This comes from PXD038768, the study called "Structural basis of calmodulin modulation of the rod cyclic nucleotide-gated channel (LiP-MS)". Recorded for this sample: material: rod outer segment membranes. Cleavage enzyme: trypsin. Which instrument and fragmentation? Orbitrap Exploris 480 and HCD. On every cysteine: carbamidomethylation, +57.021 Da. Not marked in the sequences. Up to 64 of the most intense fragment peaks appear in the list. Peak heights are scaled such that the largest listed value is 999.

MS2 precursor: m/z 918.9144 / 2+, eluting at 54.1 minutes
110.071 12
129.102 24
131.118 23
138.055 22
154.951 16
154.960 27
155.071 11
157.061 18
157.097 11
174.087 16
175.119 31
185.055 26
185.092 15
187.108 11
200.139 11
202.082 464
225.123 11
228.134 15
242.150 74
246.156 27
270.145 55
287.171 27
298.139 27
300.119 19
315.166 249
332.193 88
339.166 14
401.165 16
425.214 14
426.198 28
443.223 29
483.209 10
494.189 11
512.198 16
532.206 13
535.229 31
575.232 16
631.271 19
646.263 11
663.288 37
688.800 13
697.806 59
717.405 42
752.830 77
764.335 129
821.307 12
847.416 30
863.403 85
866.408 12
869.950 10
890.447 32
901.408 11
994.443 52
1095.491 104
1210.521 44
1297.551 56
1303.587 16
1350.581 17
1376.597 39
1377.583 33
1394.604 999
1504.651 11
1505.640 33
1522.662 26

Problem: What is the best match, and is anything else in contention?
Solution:
  SNLQPSDTMVTQCEAR | 99%

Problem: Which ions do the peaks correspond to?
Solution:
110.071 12 unknown
129.102 24 unknown
131.118 23 unknown
138.055 22 unknown
154.951 16 unknown
154.960 27 unknown
155.071 11 unknown
157.061 18 unknown
157.097 11 internal PS-CO
174.087 16 a2
175.119 31 y1
185.055 26 b2-NH3
185.092 15 internal PS
187.108 11 unknown
200.139 11 internal NL-CO
202.082 464 b2
225.123 11 unknown
228.134 15 internal NL
242.150 74 internal LQ
246.156 27 y2
270.145 55 unknown
287.171 27 a3
298.139 27 b3-NH3
300.119 19 internal PSD
315.166 249 b3
332.193 88 unknown
339.166 14 unknown
401.165 16 internal PSDT
425.214 14 b4-H2O
426.198 28 b4-NH3
443.223 29 b4
483.209 10 unknown
494.189 11 unknown
512.198 16 unknown
532.206 13 internal PSDTM
535.229 31 y4
575.232 16 unknown
631.271 19 internal PSDTMV
646.263 11 y5-NH3
663.288 37 y5
688.800 13 y12-H2O^2+
697.806 59 y12^2+
717.405 42 unknown
752.830 77 y13-H2O^2+
764.335 129 y6
821.307 12 unknown
847.416 30 unknown
863.403 85 y7
866.408 12 unknown
869.950 10 unknown
890.447 32 unknown
901.408 11 unknown
994.443 52 y8
1095.491 104 y9
1210.521 44 y10
1297.551 56 y11
1303.587 16 unknown
1350.581 17 unknown
1376.597 39 y12-H2O
1377.583 33 y12-NH3
1394.604 999 y12
1504.651 11 y13-H2O
1505.640 33 y13-NH3
1522.662 26 y13

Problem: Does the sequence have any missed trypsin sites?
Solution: Count: 0.

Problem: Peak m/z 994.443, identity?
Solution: For m/z 994.443, the assignment is y8: the last 8 residues (MVTQCEAR), charge 1+.